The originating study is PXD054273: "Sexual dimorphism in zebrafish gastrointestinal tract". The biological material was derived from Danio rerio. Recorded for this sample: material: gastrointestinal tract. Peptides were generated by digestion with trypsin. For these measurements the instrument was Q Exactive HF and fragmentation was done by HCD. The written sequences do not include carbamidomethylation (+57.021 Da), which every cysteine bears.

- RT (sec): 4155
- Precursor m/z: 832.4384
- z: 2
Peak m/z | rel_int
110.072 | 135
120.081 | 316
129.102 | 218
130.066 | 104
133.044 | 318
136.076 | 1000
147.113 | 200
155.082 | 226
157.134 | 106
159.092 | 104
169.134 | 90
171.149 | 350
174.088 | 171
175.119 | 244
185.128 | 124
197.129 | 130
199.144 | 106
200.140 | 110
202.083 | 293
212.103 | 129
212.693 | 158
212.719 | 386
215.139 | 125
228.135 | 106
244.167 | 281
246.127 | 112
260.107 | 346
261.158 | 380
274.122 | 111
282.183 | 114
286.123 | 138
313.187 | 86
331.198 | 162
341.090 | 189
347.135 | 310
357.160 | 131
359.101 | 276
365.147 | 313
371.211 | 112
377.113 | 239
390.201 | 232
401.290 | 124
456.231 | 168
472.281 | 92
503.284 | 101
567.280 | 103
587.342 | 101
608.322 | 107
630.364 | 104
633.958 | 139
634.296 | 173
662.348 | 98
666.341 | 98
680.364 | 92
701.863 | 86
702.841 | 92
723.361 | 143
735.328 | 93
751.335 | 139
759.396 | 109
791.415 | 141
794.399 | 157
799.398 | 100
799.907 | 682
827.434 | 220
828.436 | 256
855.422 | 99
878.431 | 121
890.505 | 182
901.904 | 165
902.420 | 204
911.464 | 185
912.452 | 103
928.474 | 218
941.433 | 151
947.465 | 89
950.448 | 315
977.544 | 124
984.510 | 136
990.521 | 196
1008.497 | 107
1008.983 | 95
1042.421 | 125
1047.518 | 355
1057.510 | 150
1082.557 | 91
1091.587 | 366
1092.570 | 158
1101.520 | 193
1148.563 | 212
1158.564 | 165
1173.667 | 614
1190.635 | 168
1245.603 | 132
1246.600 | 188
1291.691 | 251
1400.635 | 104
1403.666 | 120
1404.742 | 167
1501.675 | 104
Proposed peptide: VCLTVTAQSEAFLPK, 0.90
Modified residues: only the fixed ones; Formula: C74H122N18O23S; Theoretical neutral mass: 1662.8651 Da; Error: -1.7 ppm; Taxon: Danio rerio; Observed mass: 1662.862 Da
Annotation:
120.081  Imm-F
129.102  y1-H2O
133.044  Imm-C(cam)
147.113  y1
244.167  y2
260.107  b2
456.231  b4-H2O
791.415  y7
855.422  b8-H2O
990.521  y9
1091.587  y10
1190.635  y11
1291.691  y12
1403.666  b13-NH3